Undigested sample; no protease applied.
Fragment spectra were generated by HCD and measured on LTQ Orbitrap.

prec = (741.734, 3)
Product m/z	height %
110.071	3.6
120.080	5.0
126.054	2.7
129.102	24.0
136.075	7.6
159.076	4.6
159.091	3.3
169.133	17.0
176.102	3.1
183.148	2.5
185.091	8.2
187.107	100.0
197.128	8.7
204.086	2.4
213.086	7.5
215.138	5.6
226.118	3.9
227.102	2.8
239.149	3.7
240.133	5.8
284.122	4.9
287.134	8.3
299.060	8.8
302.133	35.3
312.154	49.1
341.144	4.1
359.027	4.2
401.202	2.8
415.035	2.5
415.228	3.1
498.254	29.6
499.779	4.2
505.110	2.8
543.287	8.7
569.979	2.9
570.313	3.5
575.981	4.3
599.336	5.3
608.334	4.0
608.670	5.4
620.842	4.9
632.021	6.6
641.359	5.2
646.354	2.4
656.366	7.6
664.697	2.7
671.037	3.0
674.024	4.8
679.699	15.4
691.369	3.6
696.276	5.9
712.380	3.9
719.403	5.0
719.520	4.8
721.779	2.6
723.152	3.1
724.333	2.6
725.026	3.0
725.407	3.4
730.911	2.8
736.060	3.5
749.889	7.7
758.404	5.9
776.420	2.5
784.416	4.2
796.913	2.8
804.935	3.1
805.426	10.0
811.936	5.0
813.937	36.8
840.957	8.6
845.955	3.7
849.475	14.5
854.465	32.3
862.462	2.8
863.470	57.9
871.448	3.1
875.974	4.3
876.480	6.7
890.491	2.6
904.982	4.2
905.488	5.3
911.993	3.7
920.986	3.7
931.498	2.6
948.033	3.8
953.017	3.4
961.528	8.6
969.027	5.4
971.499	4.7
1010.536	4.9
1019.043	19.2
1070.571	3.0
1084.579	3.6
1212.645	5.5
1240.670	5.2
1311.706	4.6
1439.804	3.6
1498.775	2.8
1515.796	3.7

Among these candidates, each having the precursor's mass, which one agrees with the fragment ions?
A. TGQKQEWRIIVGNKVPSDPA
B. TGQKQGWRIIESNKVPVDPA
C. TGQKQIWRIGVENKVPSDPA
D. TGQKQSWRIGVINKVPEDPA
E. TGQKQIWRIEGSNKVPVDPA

E

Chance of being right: 99%
Peak labels: b2 (159.076), imm. W (159.091), int(VP-CO) (169.133), int(DP-CO) (185.091), y2 (187.107), int(VP) (197.128), int(DP) (213.086), y3-H2O (284.122), b3 (287.134), y3 (302.133), int(PVD) (312.154), y4 (401.202), b4 (415.228), y5 (498.254), b8^2+ (499.779), b5 (543.287), b10^2+ (620.842), y17^3+ (646.354), b6 (656.366), y13^2+ (691.369), precursor-NH3^3+ (736.060), b13^2+ (749.889), y14^2+ (784.416), b14-H2O^2+ (804.935), b14-NH3^2+ (805.426), b14^2+ (813.937), y15^2+ (840.957), b15-H2O^2+ (854.465), b15^2+ (863.470), y16^2+ (904.982), y16^2+ isotope (905.488), b16^2+ (911.993), b17-NH3^2+ (953.017), b17^2+ (961.528), y17^2+ (969.027), b18-NH3^2+ (1010.536), b18^2+ (1019.043), b10 (1240.670), b13 (1498.775)